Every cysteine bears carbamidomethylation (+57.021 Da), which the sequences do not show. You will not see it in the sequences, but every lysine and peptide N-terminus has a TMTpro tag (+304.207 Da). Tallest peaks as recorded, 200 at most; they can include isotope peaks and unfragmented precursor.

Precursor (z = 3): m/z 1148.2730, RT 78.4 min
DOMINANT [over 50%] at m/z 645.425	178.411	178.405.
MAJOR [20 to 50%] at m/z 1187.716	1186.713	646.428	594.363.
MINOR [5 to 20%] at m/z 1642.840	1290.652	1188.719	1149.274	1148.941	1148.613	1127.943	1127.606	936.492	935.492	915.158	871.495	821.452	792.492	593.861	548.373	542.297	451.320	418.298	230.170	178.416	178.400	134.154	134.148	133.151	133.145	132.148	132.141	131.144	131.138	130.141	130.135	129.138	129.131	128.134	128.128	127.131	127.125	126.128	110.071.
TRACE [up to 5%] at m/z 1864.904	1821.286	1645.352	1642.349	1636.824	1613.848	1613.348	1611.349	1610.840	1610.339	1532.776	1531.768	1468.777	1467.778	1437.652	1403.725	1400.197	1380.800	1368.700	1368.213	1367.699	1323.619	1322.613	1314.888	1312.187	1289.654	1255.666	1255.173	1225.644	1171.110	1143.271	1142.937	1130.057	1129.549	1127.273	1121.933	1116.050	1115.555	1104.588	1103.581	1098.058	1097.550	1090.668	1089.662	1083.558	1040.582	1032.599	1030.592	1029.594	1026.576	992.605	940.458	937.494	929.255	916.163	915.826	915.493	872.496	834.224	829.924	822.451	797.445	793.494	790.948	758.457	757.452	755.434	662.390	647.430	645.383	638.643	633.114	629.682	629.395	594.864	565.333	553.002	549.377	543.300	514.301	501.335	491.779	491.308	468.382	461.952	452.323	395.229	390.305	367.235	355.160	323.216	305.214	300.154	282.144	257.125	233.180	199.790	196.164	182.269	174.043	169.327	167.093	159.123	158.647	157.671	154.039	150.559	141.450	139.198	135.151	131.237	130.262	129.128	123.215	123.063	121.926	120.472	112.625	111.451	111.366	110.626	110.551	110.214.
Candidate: LM[+15.9949]QQNPAGELEGFQAQGHPPSLFPPK (99%)
Formula: C143[13C]14H242N36[15N]4O44S | Calculated mass: 3441.8000 Da | Error: -0.8 ppm | Bond coverage: 16 of 25 | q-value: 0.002 | Protein's organism: Homo sapiens | Measured neutral mass: 3441.797 Da | Order not fixed by the main ion series: P6-A7, G8-E9, L10-E11, G12-Q16, S21-L22
Marked peaks: 451.320: y1; 548.373: y2; 645.425: y3; 323.216: y3(2+); 792.492: y4; 992.605: y6; 1089.662: y7; 1186.713: y8; 593.861: y8(2+); 662.390: y9(2+); 1380.800: y10; 418.298: b1; 565.333: b2; 821.452: b4; 935.492: b5; 1103.581: b7; 1289.654: b9; 1531.768: b11; 501.335: b2-64; 629.395: b3-64; 757.452: b4-64; 871.495: b5-64; 1225.644: b9-64; 1467.778: b11-64; 390.305: a1; 257.125: AQG internal; 282.144: PPS internal; 300.154: GEL internal; 355.160: PAGE internal; 395.229: PPSL internal; 542.297: PPSLF internal; 110.071: imm H; 305.214: tag ion; 126.128: reporter; 127.125: reporter; 127.131: reporter; 128.128: reporter; 128.134: reporter; 129.128: reporter; 129.131: reporter; 129.138: reporter; 130.135: reporter; 130.141: reporter; 131.138: reporter; 131.144: reporter; 132.141: reporter; 132.148: reporter; 133.145: reporter; 133.151: reporter; 134.148: reporter; 134.154: reporter; 135.151: reporter; 452.323: y1 M+1; 543.300: PPSLF internal M+1; 549.377: y2 M+1; 594.363: y8(2+) M+1; 594.864: y8(2+) M+2; 646.428: y3 M+1; 647.430: y3 M+2; 758.457: b4-64 M+1; 793.494: y4 M+1; 822.451: b4 M+1; 872.496: b5-64 M+1; 936.492: b5 M+1; 937.494: b5 M+2; 1090.668: y7 M+1; 1187.716: y8 M+1; 1188.719: y8 M+2; 1290.652: b9 M+1; 1468.777: b11-64 M+1; 1532.776: b11 M+1

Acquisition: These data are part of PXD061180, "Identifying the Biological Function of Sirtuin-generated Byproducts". Source organism: Homo sapiens. Peptides were generated by digestion with trypsin. Instrument: Orbitrap Fusion Lumos (fragmentation by HCD).